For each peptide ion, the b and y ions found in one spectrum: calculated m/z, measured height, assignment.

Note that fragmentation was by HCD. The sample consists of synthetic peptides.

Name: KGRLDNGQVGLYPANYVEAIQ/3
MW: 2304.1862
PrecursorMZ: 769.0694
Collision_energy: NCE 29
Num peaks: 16
147.076 100 y(1)
260.160 31 y(2)
460.240 3 y(4)
484.767 4 b(9)(2+)
569.820 9 b(11)(2+)
651.352 30 b(12)(2+)
735.397 13 b(14)(2+)
792.418 78 b(15)(2+)
873.950 64 b(16)(2+)
923.484 22 b(17)(2+)
968.527 5 b(9)
988.005 26 b(18)(2+)
1023.524 43 b(19)(2+)
1080.066 14 b(20)(2+)
1138.633 7 b(11)
1301.696 11 b(12)

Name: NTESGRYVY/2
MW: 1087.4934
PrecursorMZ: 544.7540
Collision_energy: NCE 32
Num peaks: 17
182.081 34 y(1)
216.098 34 b(2)
281.150 4 y(2)
323.151 1 b(6)(2+)
345.140 4 b(3)
404.683 2 b(7)(2+)
437.209 1 y(7)(2+)
444.213 1 y(3)
487.733 1 y(8)(2+)
600.314 2 y(4)
645.295 6 b(6)
657.336 24 y(5)
744.367 100 y(6)
808.358 11 b(7)
873.410 86 y(7)
907.427 8 b(8)
974.458 7 y(8)

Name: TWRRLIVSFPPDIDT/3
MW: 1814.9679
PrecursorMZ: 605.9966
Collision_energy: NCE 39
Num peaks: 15
120.066 30 y(1)
235.092 14 y(2)
288.134 7 b(2)
300.672 3 b(4)(2+)
413.756 2 b(6)(2+)
444.235 2 b(3)
463.290 3 b(7)(2+)
506.806 20 b(8)(2+)
580.340 39 b(9)(2+)
628.867 10 b(10)(2+)
677.393 7 b(11)(2+)
734.907 100 b(12)(2+)
848.962 5 b(14)(2+)
1012.605 2 b(8)
1159.673 3 b(9)

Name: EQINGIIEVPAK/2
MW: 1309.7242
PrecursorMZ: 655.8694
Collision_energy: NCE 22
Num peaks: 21
147.113 4 y(1)
218.150 2 y(2)
258.108 39 b(2)
315.203 95 y(3)
371.193 11 b(3)
414.271 21 y(4)
470.777 2 y(9)(2+)
485.235 4 b(4)
527.319 9 y(10)(2+)
542.257 3 b(5)
543.314 32 y(5)
591.348 4 y(11)(2+)
655.341 15 b(6)
656.398 100 y(6)
768.425 3 b(7)
769.482 11 y(7)
826.503 38 y(8)
897.468 5 b(8)
940.546 63 y(9)
996.536 12 b(9)
1053.630 41 y(10)

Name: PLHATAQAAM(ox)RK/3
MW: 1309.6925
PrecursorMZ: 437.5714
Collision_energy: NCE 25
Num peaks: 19
147.113 21 y(1)
211.144 80 b(2)
296.665 5 y(5)(2+)
348.203 5 b(3)
360.195 12 b(7)(2+)
360.695 5 y(6)(2+)
396.213 8 y(7)(2+)
419.240 6 b(4)
446.737 7 y(8)(2+)
450.249 13 y(3)
482.256 32 y(9)(2+)
520.288 6 b(5)
521.286 10 y(4)
550.785 100 y(10)(2+)
591.325 8 b(6)
592.324 28 y(5)
607.327 26 y(11)(2+)
720.382 7 y(6)
892.467 7 y(8)

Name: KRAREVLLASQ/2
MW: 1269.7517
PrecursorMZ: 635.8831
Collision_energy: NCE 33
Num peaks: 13
147.076 100 y(1)
234.108 35 y(2)
285.203 4 b(2)
305.146 6 y(3)
321.196 5 b(5)(2+)
370.730 4 b(6)(2+)
418.230 4 y(4)
427.272 8 b(7)(2+)
483.814 20 b(8)(2+)
512.342 8 b(4)
519.333 36 b(9)(2+)
641.384 4 b(5)
986.563 11 y(9)

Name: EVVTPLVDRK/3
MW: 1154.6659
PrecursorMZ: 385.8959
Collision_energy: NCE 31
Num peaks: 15
147.113 7 y(1)
152.111 2 y(2)(2+)
229.118 2 b(2)
303.214 10 y(2)
315.700 4 y(5)(2+)
328.187 2 b(3)
364.227 100 y(6)(2+)
414.751 26 y(7)(2+)
418.241 11 y(3)
429.234 2 b(4)
464.285 4 y(8)(2+)
517.309 41 y(4)
630.393 27 y(5)
727.446 30 y(6)
828.494 2 y(7)

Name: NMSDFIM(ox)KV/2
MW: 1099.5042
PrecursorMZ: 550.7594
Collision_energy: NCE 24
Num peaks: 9
118.086 17 y(1)
246.091 38 b(2)
246.181 60 y(2)
393.217 9 y(3)
493.738 13 y(8)(2+)
506.301 9 y(4)
768.396 22 y(6)
855.428 100 y(7)
986.469 24 y(8)